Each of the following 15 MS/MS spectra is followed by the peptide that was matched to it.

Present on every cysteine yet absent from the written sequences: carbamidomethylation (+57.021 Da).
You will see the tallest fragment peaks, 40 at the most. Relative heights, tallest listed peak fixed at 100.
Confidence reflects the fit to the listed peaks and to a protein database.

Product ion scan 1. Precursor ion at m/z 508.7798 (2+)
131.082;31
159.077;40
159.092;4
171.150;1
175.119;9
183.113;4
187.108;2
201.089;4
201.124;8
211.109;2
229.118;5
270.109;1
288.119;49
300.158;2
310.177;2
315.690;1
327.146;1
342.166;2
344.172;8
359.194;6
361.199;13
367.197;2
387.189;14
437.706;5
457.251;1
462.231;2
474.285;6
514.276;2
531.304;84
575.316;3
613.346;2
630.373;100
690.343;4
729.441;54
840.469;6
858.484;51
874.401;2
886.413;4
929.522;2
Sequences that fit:
1. SAEVVGIWR (secure, 99%)
Fragment ions:
- y5, 630.37
- y4, 531.30
- y6, 729.44
- y7, 858.48
- b3, 288.12
- b2, 159.08
- a2, 131.08
- b4, 387.19
- y2, 361.20
- y1, 175.12
- y2-NH3, 344.17
- internal EV-CO, 201.12
- y7-H2O, 840.47
- a4, 359.19
- y3, 474.29
- internal EV, 229.12
- internal AE, 201.09
- W immonium, 159.09
- y4-NH3, 514.28
- y5-NH3, 613.35
- internal EV-H2O, 211.11
- internal AEV, 300.16
- y8, 929.52
- y5²⁺, 315.69
- b3-H2O, 270.11

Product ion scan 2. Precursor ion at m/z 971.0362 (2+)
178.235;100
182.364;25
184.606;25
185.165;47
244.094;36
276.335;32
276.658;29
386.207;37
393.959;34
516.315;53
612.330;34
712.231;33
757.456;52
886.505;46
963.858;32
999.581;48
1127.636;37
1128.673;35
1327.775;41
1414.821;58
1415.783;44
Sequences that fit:
1. IVQDASSLQLEGALLQQK (probable, 90%)
Fragment ions:
- y4, 516.32
- y7, 757.46
- y9, 999.58
- a2, 185.17
- y8, 886.51
- y12, 1327.78
- y3-NH3, 386.21
- y10, 1127.64
- internal QD, 244.09

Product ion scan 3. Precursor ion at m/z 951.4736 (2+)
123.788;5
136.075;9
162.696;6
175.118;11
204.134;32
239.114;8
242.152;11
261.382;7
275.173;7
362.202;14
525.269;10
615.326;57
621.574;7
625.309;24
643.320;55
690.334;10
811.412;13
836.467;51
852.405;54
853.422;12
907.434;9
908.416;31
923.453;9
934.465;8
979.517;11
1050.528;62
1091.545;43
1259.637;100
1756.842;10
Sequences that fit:
1. IAGYTHPAPAAPTEYSAGK (secure, 99%)
Fragment ions:
- y13, 1259.64
- b11, 1050.53
- a6, 615.33
- b6, 643.32
- y8, 852.41
- y11, 1091.55
- y2, 204.13
- b6-H2O, 625.31
- y4, 362.20
- b8, 811.41
- b3, 242.15
- b10, 979.52
- y14-NH3²⁺, 690.33
- y5, 525.27
- y9, 923.45
- Y immonium, 136.08
- internal TH, 239.11
- y3, 275.17

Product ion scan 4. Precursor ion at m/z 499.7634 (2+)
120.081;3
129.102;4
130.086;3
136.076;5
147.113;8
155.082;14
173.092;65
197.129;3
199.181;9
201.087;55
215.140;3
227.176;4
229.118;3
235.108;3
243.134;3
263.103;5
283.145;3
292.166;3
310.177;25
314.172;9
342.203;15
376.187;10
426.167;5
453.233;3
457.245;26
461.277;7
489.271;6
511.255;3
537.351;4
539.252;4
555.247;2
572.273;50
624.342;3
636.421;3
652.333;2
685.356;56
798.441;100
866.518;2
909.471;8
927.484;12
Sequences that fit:
1. AELIDFYK (secure, 99%)
Fragment ions:
- y6, 798.44
- a2, 173.09
- y5, 685.36
- b2, 201.09
- y4, 572.27
- y3, 457.25
- y2, 310.18
- internal LID, 342.20
- y7, 927.48
- internal IDF, 376.19
- internal LI-CO, 199.18
- b3, 314.17
- y7-H2O, 909.47
- y1, 147.11
- internal LIDF, 489.27
- internal DFY, 426.17
- Y immonium, 136.08
- internal DF, 263.10
- internal IDFY, 539.25
- internal LI, 227.18
- y1-H2O, 129.10
- internal ID, 229.12
- F immonium, 120.08
- internal EL, 243.13
- internal DF-CO, 235.11
- y1-NH3, 130.09
- y2-H2O, 292.17
- internal EL-CO, 215.14
- y4-NH3, 555.25

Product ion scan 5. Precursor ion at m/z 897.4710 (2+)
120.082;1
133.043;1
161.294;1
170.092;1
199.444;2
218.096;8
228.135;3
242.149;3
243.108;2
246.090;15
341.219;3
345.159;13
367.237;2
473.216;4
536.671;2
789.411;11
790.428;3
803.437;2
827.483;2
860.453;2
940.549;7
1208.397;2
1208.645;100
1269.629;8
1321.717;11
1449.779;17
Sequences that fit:
1. NMVQLPFYLQNSALR (probable, 90%)
Fragment ions:
- y10, 1208.65
- y12, 1449.78
- b2, 246.09
- b3, 345.16
- y11, 1321.72
- a2, 218.10
- b4, 473.22
- internal VQ, 228.14
- internal QL, 242.15
- internal VQL, 341.22
- internal QN, 243.11
- F immonium, 120.08

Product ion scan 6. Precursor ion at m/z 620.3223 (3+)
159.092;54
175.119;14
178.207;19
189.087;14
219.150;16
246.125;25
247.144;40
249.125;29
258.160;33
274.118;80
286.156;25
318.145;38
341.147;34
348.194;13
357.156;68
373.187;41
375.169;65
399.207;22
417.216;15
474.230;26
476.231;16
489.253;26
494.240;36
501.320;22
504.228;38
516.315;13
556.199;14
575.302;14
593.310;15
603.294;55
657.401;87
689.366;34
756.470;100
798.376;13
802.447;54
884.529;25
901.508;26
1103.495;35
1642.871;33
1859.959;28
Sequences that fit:
1. TDHANALDHQVGVALAAR (probable, 90%)
Fragment ions:
- y8, 756.47
- y7, 657.40
- b10, 1103.50
- y16, 1642.87
- y9, 884.53
- y5, 501.32
- a2, 189.09
- y1, 175.12

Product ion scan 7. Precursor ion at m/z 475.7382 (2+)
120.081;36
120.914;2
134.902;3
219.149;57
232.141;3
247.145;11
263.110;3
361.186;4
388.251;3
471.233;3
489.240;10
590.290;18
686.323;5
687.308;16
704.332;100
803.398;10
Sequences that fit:
1. FVNTQEGR (secure, 99%)
Fragment ions:
- y6, 704.33
- a2, 219.15
- F immonium, 120.08
- b5, 590.29
- y6-NH3, 687.31
- b2, 247.15
- y7, 803.40
- y4, 489.24
- y6-H2O, 686.32
- b3, 361.19
- y2, 232.14
- y4-H2O, 471.23

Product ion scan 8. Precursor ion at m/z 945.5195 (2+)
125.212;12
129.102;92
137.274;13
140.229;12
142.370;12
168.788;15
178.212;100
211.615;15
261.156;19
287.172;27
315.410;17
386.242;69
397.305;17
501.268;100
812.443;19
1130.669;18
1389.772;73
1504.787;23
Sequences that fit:
1. TGKVDPTLVQQYSIVNK (probable, 90%)
Fragment ions:
- b5, 501.27
- y1-H2O, 129.10
- y12, 1389.77
- b4, 386.24
- b3, 287.17
- y13, 1504.79
- b8, 812.44
- y2, 261.16

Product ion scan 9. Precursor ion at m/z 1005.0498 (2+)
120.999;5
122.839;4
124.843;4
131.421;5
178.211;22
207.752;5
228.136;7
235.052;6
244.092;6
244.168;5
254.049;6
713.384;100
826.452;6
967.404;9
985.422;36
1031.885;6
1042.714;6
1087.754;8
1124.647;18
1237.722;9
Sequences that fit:
1. IINESTNINLAIPSTPSPK (probable, 90%)
Fragment ions:
- y7, 713.38
- y11, 1124.65
- y12, 1237.72
- internal IN, 228.14
- y8, 826.45
- internal NE, 244.09
- y2, 244.17

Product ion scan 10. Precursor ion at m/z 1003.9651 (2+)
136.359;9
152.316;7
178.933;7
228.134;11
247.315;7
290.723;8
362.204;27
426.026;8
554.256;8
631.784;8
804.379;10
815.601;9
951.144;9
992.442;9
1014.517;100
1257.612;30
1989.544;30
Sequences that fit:
1. NLNM(ox)NFNEPLNNDVGSAK (probable, 90%)
Fragment ions:
- y10, 1014.52
- y12, 1257.61
- y4, 362.20
- b2, 228.13
- y8, 804.38
- internal PLNND, 554.26

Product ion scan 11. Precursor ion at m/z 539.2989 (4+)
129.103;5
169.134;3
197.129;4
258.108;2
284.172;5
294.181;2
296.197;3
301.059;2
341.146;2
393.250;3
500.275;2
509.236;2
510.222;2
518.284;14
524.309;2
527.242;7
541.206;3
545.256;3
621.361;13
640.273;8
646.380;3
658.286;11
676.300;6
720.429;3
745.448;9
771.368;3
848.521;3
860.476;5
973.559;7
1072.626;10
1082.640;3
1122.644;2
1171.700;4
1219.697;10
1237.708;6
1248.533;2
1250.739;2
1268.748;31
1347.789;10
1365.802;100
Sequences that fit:
1. QETVSMIPPVVLDVKPHHK (secure, 99%)
Fragment ions:
- y12, 1365.80
- y11, 1268.75
- y4, 518.28
- internal PPVVLD, 621.36
- b6-H2O, 658.29
- y9, 1072.63
- y12-H2O, 1347.79
- y6, 745.45
- y8, 973.56
- b5-H2O, 527.24
- b6, 676.30
- y2, 284.17
- y7, 860.48
- y1-H2O, 129.10
- y10, 1171.70
- internal PV, 197.13
- b5, 545.26
- b7-H2O, 771.37
- internal PVV, 296.20
- internal PPVV, 393.25
- internal PV-CO, 169.13
- y5, 646.38
- internal PPV, 294.18
- y4-H2O, 500.28
- internal PVVLD, 524.31
- y11-H2O, 1250.74
- b2, 258.11
- b3-H2O, 341.15

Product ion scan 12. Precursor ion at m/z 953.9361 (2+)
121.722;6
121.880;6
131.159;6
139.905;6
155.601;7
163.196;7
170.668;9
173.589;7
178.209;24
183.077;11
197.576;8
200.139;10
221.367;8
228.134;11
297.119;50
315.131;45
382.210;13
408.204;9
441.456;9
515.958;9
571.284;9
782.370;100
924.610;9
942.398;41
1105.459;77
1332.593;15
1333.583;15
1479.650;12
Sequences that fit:
1. EANLFNIYCPNYSSSK (probable, 90%)
Fragment ions:
- y7, 782.37
- y9, 1105.46
- b3-H2O, 297.12
- b3, 315.13
- y8, 942.40
- y11, 1332.59
- y12, 1479.65
- b2-H2O, 183.08
- internal NL, 228.13
- internal NL-CO, 200.14
- y4, 408.20

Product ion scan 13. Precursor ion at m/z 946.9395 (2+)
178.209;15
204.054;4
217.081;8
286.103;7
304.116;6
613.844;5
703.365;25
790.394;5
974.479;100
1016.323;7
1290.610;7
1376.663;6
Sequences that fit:
1. SESVNSDSLPSSPQTTEK (probable, 90%)
Fragment ions:
- y9, 974.48
- y6, 703.37
- b2, 217.08
- b3-H2O, 286.10
- b3, 304.12
- y13, 1376.66
- y7, 790.39

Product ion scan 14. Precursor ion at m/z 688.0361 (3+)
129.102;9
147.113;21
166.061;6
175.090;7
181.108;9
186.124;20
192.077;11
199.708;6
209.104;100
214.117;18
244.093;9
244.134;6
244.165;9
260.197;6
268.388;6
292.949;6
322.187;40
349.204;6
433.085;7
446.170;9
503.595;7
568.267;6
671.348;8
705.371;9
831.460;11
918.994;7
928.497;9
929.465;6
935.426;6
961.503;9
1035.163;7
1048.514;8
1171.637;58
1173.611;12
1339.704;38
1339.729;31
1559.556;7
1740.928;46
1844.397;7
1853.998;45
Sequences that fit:
1. AHLSGVSAPAPLTDREEALK (probable, 90%)
Fragment ions:
- b2, 209.10
- y10, 1171.64
- y17, 1740.93
- y18, 1854.00
- b3, 322.19
- y12, 1339.73
- y1, 147.11
- b8-H2O, 705.37
- y1-H2O, 129.10
- y8, 961.50
- a2, 181.11
- y18-NH3²⁺, 918.99
- y2, 260.20

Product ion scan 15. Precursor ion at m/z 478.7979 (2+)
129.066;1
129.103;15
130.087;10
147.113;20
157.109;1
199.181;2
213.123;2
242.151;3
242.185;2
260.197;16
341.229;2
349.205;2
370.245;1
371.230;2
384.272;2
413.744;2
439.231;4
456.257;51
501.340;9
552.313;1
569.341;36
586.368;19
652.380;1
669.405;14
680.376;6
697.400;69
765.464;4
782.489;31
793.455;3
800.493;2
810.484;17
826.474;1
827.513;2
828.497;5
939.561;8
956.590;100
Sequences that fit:
1. RIADLQLK (secure, 99%)
Fragment ions:
- precursor, 956.59
- b6, 697.40
- b4, 456.26
- b5, 569.34
- a7, 782.49
- y1, 147.11
- b7, 810.48
- y2, 260.20
- y1-H2O, 129.10
- a6, 669.41
- y1-NH3, 130.09
- y4, 501.34
- b6-NH3, 680.38
- b4-NH3, 439.23
- internal LQ, 242.15
- b7-NH3, 793.46
- y3-NH3, 371.23
- y2-H2O, 242.19
- y7, 800.49
- b3, 341.23
- b6²⁺, 349.21
- b5-NH3, 552.31
- y3-H2O, 370.25

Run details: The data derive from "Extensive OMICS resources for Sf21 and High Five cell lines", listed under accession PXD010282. Species listed for the study: Spodoptera frugiperda and Trichoplusia ni. Protease for the digest: trypsin. Fragments with a clear isotope pattern were recalculated as singly charged ions.